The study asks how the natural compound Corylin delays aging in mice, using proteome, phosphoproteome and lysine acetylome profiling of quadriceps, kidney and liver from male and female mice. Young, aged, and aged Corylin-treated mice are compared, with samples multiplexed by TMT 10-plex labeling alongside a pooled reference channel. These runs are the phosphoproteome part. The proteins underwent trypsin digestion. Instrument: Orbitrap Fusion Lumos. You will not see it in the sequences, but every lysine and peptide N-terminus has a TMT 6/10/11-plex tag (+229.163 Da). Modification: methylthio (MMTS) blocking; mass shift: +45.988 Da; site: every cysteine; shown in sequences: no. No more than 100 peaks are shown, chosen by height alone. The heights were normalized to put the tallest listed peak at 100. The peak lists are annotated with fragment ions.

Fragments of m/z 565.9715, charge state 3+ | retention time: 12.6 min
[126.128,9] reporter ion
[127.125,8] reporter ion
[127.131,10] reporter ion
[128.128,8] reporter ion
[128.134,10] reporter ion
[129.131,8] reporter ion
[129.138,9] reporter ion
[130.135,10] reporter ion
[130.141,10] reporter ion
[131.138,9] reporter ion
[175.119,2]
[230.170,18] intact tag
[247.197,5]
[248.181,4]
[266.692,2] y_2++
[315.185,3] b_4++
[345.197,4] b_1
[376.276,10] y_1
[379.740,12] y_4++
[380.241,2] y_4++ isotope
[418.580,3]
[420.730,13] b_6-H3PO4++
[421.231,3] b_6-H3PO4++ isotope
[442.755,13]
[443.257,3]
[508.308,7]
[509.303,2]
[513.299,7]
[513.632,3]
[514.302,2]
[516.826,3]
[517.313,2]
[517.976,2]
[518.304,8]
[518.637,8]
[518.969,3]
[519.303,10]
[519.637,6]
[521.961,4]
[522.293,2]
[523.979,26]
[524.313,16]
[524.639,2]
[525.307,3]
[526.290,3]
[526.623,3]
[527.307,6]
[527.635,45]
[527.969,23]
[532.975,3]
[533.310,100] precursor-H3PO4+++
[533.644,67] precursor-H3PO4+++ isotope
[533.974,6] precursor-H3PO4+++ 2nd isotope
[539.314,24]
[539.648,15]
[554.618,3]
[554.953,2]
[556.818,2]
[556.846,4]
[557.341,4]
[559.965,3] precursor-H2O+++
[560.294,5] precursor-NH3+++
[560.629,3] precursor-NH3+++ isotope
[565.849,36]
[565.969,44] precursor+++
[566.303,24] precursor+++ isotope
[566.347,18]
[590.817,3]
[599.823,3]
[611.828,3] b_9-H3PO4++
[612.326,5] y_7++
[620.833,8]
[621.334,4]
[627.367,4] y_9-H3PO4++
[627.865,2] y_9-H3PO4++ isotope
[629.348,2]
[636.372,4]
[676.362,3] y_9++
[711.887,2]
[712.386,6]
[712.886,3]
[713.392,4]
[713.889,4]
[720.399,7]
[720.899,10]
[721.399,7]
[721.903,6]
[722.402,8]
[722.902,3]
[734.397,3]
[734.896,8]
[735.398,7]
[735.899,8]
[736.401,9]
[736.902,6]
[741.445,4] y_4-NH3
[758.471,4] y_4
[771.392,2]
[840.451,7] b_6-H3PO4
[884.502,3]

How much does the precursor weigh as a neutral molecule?
The neutral mass is 1694.893 Da, from (m/z − 1.00728) × 3.

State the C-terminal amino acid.
That is lysine (K).

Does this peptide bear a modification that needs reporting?
Yes, the peptide has phosphorylation on T6.

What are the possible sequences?
DAGRQT[+79.9663]PERK
P(correct): 99%

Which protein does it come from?
Uncharacterized protein CXorf38 homolog (Q8C5K5), residues 310 to 319.

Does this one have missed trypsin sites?
missed=2; after R4 and R9.

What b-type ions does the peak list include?
b1 and b4.

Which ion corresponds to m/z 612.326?
The annotation at m/z 612.326 is y_7++, which stands for the last 7 residues (RQTPERK), charge 2+.